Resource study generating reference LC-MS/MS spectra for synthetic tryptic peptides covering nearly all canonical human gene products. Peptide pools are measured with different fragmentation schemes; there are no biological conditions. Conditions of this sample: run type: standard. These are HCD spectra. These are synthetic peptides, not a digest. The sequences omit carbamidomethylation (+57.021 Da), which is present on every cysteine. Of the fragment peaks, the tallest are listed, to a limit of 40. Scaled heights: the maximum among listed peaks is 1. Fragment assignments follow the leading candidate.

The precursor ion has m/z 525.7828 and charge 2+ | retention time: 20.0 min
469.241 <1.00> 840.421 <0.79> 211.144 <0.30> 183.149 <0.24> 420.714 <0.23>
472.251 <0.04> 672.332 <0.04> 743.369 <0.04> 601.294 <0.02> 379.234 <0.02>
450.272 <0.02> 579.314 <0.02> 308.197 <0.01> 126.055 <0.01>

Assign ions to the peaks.
183.149 = a2; 211.144 = b2; 308.197 = b3; 379.234 = b4; 420.714 = y8 2+; 450.272 = b5; 469.241 = y9 2+; 472.251 = y4; 579.314 = b6; 601.294 = y5; 672.332 = y6; 743.369 = y7; 840.421 = y8

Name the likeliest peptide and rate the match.
- LPPAAEPAER, probability 0.99

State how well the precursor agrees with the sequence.
The theoretical value, m/z 525.7826, yields a relative error of +0.5 ppm.

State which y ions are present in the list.
y4, y5, y6, y7, y8 and y9.

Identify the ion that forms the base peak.
The ion observed at m/z 469.241 is y9 2+. It represents the last 9 residues (PPAAEPAER), charge 2+.

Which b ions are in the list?
b2, b3, b4, b5 and b6.